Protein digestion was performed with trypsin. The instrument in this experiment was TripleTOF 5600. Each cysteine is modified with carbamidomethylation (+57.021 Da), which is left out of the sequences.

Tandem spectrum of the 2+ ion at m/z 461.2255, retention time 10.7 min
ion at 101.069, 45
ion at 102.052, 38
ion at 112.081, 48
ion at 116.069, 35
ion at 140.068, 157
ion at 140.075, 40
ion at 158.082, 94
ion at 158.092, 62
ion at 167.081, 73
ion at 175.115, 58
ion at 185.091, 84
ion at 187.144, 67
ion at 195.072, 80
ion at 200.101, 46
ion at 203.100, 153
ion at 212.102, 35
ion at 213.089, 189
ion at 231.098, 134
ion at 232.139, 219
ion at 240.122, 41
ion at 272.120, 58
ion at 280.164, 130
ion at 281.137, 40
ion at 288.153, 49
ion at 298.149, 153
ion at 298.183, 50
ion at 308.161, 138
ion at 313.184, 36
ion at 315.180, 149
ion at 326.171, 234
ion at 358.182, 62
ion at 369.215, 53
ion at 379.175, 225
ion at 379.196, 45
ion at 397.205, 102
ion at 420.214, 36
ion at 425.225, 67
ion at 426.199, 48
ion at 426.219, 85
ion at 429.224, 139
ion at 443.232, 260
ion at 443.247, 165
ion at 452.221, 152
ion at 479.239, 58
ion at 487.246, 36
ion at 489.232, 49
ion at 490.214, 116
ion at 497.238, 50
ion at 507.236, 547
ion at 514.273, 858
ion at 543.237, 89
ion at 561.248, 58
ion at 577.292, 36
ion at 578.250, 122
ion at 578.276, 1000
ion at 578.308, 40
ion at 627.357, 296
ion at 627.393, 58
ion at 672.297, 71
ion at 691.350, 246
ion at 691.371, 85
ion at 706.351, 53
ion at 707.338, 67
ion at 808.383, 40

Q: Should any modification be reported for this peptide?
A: Yes, report oxidation on M6.

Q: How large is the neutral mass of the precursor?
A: 920.436 Da, i.e. (m/z − 1.00728) × 2.

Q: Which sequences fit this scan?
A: ETIAQM[Oxidation]GR
Confidence: almost certain

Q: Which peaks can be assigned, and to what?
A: {"y1": 175.115, "y2": 232.139, "y3": 379.175, "y4": 507.236, "y5": 578.276, "y6": 691.350, "b2": 231.098, "y1-NH3": 158.092, "y3-CH4SO": 315.180, "y4-CH4SO": 443.232, "y4-NH3": 490.214, "y5-CH4SO": 514.273, "y5-NH3": 561.248, "y5-NH3++": 281.137, "y6-CH4SO": 627.357, "b2-H2O": 213.089, "b3-H2O": 326.171, "b4-H2O": 397.205, "b6-H2O": 672.297, "a1": 102.052, "a2": 203.100, "precursor-CH4SO++": 429.224, "precursor-H2O++": 452.221, "int. AQ": 200.101, "int. IAQ": 313.184, "Imm-Q": 101.069}